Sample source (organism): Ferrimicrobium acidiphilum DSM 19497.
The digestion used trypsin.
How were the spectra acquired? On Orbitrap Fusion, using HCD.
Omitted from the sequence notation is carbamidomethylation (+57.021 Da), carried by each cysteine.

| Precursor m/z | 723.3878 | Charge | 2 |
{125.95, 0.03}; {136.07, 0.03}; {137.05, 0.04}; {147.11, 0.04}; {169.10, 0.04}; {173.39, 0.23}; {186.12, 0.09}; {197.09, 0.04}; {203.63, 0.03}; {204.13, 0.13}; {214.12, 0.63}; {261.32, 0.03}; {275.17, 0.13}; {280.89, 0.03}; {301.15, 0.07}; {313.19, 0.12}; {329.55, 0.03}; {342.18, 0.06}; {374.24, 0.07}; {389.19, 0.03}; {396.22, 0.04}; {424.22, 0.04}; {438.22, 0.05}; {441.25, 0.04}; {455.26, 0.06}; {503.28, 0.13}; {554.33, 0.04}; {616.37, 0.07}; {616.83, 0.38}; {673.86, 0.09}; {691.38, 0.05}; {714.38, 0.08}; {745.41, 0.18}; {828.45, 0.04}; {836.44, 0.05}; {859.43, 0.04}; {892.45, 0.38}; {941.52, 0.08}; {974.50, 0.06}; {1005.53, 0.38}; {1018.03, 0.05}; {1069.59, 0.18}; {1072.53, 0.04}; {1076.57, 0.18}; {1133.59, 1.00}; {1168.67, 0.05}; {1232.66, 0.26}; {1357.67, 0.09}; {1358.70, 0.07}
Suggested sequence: VNVGALM[Oxidation]ELEVAGK
Probability: 99%
Modifications: oxidation on M7; Formula: C62H108N16O21S; Calculated monoisotopic mass: 1444.7596 Da; Share of listed intensity explained: 81%; Residues whose order the peaks leave open: none
Peaks accounted for:
| m/z | ion |
|---|---|
| 147.11 | y1+ |
| 186.12 | a2+ |
| 197.09 | b2-NH3+ |
| 204.13 | y2+ |
| 214.12 | b2+ |
| 275.17 | y3+ |
| 313.19 | b3+ |
| 342.18 | int. NVGA |
| 374.24 | y4+ |
| 389.19 | int. GALM[Oxidation] |
| 424.22 | b5-NH3+ |
| 441.25 | b5+ |
| 503.28 | y5+ |
| 554.33 | b6+ |
| 616.37 | y6+ |
| 616.83 | y12++ |
| 673.86 | y13++ |
| 714.38 | prec-H2O++ |
| 745.41 | y7+ |
| 828.45 | y8-CH4SO+ |
| 892.45 | y8+ |
| 1005.53 | y9+ |
| 1069.59 | y11-CH4SO+ |
| 1072.53 | b10+ |
| 1076.57 | y10+ |
| 1133.59 | y11+ |
| 1168.67 | y12-CH4SO+ |
| 1232.66 | y12+ |